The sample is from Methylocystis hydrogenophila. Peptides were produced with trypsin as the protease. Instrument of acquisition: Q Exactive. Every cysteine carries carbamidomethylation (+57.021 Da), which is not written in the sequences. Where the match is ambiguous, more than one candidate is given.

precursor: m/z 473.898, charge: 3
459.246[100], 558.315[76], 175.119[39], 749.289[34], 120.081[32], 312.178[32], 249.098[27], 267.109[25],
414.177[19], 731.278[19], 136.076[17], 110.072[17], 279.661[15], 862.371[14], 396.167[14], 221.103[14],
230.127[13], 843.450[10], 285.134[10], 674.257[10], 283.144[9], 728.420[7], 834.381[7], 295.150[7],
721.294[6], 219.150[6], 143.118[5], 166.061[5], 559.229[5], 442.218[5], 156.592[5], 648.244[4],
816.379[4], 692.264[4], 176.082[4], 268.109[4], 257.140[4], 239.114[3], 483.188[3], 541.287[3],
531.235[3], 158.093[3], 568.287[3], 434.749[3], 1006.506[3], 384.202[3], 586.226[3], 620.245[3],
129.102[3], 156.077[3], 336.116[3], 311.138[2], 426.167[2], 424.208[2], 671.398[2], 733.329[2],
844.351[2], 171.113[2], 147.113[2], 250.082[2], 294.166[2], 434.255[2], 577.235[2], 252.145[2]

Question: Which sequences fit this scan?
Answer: EHFYDGIVFHR
Reliability: very strong

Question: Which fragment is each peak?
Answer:
110.072: immonium H
120.081: immonium F
136.076: immonium Y
143.118: internal GI-CO
156.592: y2++
158.093: y1-NH3+
171.113: internal GI
175.119: y1+
230.127: y3++
239.114: a2+
249.098: b2-H2O+
257.140: internal HF-CO
267.109: b2+
279.661: y4++
283.144: internal FY-CO
285.134: internal HF
294.166: y2-H2O+
295.150: y2-NH3+
311.138: internal FY
312.178: y2+
336.116: internal YDG
384.202: internal VFH
396.167: b3-H2O+
414.177: b3+
426.167: internal FYD
442.218: y3-NH3+
459.246: y3+
483.188: internal FYDG
541.287: y4-NH3+
558.315: y4+
559.229: b4-H2O+
568.287: y9-H2O++
577.235: b4+
671.398: y5+
674.257: b5-H2O+
692.264: b5+
721.294: a6+
728.420: y6+
731.278: b6-H2O+
749.289: b6+
834.381: a7+
843.450: y7+
862.371: b7+
1006.506: y8+